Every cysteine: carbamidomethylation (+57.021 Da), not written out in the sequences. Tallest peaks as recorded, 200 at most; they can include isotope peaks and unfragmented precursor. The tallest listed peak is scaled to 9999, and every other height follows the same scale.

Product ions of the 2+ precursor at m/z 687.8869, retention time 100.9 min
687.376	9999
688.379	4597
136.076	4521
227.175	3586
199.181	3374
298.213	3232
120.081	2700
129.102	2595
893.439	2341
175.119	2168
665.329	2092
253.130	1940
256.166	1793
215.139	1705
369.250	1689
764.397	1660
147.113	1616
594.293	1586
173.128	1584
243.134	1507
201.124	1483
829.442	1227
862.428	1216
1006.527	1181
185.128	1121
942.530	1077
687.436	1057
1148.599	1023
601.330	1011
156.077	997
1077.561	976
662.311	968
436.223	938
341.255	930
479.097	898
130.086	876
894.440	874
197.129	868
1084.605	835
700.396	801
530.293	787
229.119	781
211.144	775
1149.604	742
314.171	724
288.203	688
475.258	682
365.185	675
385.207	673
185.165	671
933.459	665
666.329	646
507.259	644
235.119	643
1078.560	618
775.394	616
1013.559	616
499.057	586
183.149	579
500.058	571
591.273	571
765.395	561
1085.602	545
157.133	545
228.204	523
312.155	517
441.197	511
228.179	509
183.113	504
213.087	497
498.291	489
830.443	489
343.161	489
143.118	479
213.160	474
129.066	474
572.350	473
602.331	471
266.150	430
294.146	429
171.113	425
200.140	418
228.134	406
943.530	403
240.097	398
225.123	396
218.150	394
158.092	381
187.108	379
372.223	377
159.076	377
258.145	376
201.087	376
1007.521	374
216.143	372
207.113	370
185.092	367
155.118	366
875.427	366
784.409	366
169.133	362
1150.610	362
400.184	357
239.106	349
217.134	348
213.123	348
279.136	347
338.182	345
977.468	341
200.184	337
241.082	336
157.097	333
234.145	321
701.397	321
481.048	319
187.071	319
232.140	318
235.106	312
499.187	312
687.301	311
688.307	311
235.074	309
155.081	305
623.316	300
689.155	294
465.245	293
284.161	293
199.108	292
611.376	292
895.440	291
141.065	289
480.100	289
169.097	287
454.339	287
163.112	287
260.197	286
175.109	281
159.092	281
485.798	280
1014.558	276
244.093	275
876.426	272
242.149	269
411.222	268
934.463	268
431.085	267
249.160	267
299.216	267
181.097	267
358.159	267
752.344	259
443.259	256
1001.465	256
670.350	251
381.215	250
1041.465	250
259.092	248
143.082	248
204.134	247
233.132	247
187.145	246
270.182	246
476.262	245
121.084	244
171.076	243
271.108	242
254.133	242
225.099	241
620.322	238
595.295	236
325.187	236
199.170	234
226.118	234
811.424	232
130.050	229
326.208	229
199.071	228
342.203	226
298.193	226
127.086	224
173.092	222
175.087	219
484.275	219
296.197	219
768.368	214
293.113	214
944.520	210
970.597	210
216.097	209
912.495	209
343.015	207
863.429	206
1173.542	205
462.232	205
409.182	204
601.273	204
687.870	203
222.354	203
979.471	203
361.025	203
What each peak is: 227.175 b2 | 199.181 a2 | 298.213 b3 | 129.102 y1-H2O | 893.439 y9 | 665.329 y7 | 256.166 int LAA | 369.250 b4 | 764.397 y8 | 147.113 y1 | 594.293 y6 | 201.124 y2-NH3 | 829.442 y9-CH4SO | 1006.527 y10 | 942.530 y10-CH4SO | 1148.599 y12 | 601.330 y7-CH4SO | 1077.561 y11 | 436.223 y4 | 341.255 a4 | 130.086 y1-NH3 | 894.440 y9 iso1 | 1084.605 y12-CH4SO | 700.396 y8-CH4SO | 530.293 y6-CH4SO | 1149.604 y12 iso1 | 314.171 int ALE | 365.185 y3 | 385.207 int AALE | 666.329 y7 iso1 | 507.259 y5 | 1078.560 y11 iso1 | 1013.559 y11-CH4SO | 765.395 y8 iso1 | 1085.602 y12-CH4SO iso1 | 228.179 b2 iso1 | 830.443 y9-CH4SO iso1 | 602.331 y7-CH4SO iso1 | 200.140 y2-H2O | 943.530 y10-CH4SO iso1 | 218.150 y2 | 372.223 y4-CH4SO | 258.145 int VAS | 1007.521 y10 iso1 | 875.427 y9-H2O | 1150.610 y12 iso2 | 200.184 a2 iso1 | 701.397 y8-CH4SO iso1 | 611.376 b6 | 895.440 y9 iso2 | 1014.558 y11-CH4SO iso1 | 876.426 y9-H2O iso1 | 299.216 b3 iso1 | 443.259 y5-CH4SO | 595.295 y6 iso1 | 342.203 int LEV
Best match: LLAALEVASAAM[+15.9949]AK
Chance of being right: 0.99
Other candidates: -
Mass error: +0.3 ppm | Matched intensity: 40% | Cleavages seen: 12 of 13 | Protein: Serine/threonine-protein kinase ULK3 (ULK3, Q6PHR2) | Protein positions: 376-389 | Species: Homo sapiens

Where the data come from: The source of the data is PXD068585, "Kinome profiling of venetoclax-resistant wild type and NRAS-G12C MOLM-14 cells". Organism: Homo sapiens. Sample conditions: strain: MOLM-14; material: cells; genotype: NRAS G12C; extract: multiplexed kinase inhibitor bead enrichment. Cleavage enzyme: trypsin. Mass spectrometer Q Exactive HF, fragmentation HCD.